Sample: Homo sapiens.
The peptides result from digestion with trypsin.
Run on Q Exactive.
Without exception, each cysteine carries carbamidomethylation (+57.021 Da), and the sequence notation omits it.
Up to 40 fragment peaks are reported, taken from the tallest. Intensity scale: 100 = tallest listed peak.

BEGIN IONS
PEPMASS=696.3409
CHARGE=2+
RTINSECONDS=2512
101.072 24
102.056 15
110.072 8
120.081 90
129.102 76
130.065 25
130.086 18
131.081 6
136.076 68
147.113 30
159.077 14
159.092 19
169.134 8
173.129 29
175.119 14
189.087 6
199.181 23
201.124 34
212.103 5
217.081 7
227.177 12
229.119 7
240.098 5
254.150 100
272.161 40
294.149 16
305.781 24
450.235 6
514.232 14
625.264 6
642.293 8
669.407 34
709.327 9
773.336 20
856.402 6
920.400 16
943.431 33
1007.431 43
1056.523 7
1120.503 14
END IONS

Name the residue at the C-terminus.
Residue: lysine (K).

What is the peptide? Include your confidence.
ASLLSFMQGYM[Oxidation]K
How sure: 99%

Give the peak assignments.
101.07 is immonium Q; 120.08 is immonium F; 129.10 is y1-H2O; 130.09 is y1-NH3; 131.08 is a2; 136.08 is immonium Y; 147.11 is y1; 159.08 is b2; 173.13 is internal-SL-CO; 199.18 is internal-LL-CO; 201.12 is internal-SL; 227.18 is internal-LL; 254.15 is b3-H2O; 272.16 is b3; 294.15 is y2; 450.24 is y4-CH4SO; 514.23 is y4; 625.26 is y5-NH3; 642.29 is y5; 773.34 is y6; 856.40 is y7-CH4SO; 920.40 is y7; 943.43 is y8-CH4SO; 1007.43 is y8; 1056.52 is y9-CH4SO

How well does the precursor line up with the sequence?
Error +3.4 ppm vs. calculated m/z 696.3385.